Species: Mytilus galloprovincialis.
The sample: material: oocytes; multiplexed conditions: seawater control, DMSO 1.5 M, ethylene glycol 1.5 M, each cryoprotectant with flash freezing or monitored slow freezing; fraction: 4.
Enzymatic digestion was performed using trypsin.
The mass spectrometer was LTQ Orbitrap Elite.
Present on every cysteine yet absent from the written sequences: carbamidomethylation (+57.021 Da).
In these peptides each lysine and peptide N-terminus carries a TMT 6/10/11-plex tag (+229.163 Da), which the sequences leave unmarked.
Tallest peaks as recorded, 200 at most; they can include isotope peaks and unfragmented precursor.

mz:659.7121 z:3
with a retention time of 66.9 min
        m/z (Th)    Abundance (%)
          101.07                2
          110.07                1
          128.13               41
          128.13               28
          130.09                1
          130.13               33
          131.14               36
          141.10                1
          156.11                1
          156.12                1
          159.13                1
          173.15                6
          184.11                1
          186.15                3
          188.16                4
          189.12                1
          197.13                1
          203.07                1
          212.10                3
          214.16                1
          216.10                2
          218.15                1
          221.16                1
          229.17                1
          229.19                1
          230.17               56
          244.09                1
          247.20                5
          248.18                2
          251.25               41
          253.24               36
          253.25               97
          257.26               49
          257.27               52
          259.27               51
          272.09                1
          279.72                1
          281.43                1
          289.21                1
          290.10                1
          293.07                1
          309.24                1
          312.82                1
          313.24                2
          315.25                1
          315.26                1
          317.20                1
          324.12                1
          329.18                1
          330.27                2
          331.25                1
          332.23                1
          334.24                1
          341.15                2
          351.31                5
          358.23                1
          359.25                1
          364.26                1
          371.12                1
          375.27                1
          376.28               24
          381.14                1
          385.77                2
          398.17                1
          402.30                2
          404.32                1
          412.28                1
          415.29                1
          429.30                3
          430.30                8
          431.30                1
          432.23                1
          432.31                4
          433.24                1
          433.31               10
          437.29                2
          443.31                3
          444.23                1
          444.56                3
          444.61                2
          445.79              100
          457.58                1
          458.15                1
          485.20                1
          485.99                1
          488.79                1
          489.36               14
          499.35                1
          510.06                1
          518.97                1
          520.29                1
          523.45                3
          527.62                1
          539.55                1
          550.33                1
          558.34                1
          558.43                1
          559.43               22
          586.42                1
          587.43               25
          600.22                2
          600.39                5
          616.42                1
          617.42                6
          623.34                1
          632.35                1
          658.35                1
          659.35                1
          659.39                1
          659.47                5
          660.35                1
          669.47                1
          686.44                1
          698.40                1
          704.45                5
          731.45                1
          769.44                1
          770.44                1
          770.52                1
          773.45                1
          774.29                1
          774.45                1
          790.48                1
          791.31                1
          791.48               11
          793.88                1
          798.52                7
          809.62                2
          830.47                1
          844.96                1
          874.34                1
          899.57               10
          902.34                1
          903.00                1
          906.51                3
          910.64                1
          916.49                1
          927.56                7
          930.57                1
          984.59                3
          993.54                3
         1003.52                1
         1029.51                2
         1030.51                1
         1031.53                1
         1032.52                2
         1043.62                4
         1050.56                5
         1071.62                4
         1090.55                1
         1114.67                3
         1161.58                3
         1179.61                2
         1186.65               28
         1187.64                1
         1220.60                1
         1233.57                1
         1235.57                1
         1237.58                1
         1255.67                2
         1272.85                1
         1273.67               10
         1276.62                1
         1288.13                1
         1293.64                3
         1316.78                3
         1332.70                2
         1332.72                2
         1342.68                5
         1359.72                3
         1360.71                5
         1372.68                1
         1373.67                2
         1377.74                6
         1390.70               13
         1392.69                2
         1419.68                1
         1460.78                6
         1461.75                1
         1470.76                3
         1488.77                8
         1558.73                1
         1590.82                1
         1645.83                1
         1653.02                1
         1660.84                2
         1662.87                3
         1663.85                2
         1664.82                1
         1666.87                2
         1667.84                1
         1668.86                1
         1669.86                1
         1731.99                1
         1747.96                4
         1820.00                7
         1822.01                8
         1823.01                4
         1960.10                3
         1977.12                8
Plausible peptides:
#1 KPNEGSDSSQLK, probability 0.99
Monoisotopic mass: 1976.1147 Da | Explained intensity: 41% | Backbone bonds with an ion: 11 of 11 | Organism: Mytilus galloprovincialis | Observed mass: 1976.114 Da
Identified fragments: 101.07: immonium Q; 128.13: tag reporter; 128.13: tag reporter; 130.13: tag reporter; 131.14: tag reporter; 230.17: whole tag; 272.09: internal SDS-H2O; 290.10: internal SDS; 329.18: internal SQL; 341.15: internal PNE; 359.25: y1-NH3; 376.28: y1; 398.17: internal PNEG; 485.20: internal PNEGS; 489.36: y2; 559.43: a1; 587.43: b1; 600.22: internal PNEGSD; 600.39: y3-NH3; 617.42: y3; 686.44: y4-H2O; 704.45: y4; 770.52: a3; 791.48: y5; 798.52: b3; 899.57: a4; 906.51: y6; 927.56: b4; 984.59: b5; 993.54: y7; 1043.62: a6; 1050.56: y8; 1071.62: b6; 1179.61: y9; 1186.65: b7; 1255.67: b8-H2O; 1273.67: b8; 1276.62: y10-NH3; 1293.64: y10; 1332.72: a9; 1360.71: b9; 1372.68: y11-H2O; 1373.67: y11-NH3; 1390.70: y11; 1460.78: a10; 1470.76: b10-H2O; 1488.77: b10; 1977.12: precursor